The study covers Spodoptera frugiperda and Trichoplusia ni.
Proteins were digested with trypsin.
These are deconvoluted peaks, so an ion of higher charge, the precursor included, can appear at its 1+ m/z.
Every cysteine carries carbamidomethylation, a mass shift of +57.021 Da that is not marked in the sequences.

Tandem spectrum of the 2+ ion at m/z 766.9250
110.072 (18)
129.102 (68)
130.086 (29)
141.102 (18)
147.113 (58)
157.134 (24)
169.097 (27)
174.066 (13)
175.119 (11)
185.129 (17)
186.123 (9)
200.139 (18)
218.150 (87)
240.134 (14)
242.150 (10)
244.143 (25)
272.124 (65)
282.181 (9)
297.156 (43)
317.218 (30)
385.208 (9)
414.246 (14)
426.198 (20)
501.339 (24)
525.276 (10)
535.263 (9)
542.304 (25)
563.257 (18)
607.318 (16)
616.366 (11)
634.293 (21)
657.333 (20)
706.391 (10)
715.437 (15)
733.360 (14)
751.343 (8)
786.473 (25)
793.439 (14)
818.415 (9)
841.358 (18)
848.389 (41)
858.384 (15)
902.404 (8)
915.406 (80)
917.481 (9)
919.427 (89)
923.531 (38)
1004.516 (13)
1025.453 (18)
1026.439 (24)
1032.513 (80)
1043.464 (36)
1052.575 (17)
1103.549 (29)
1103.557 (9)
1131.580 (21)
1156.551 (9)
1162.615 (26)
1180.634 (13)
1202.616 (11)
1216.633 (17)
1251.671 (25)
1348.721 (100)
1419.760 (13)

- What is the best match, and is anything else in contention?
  {"LAPAQEHAVDALVAK": 0.99}

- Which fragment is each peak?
  110.072 = immonium H; 129.102 = y1-H2O; 130.086 = y1-NH3; 141.102 = int(AP-CO); 147.113 = y1; 157.134 = a2; 169.097 = int(AP); 185.129 = b2; 200.139 = y2-H2O; 218.150 = y2; 240.134 = int(APA); 282.181 = b3; 297.156 = int(PAQ); 317.218 = y3; 426.198 = int(PAQE); 501.339 = y5; 563.257 = int(PAQEH); 616.366 = y6; 634.293 = int(PAQEHA); 715.437 = y7; 786.473 = y8; 818.415 = b8; 917.481 = b9; 923.531 = y9; 1004.516 = a10; 1032.513 = b10; 1052.575 = y10; 1103.549 = b11; 1162.615 = y11-H2O; 1180.634 = y11; 1216.633 = b12; 1251.671 = y12; 1348.721 = y13; 1419.760 = y14

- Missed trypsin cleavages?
  It has none.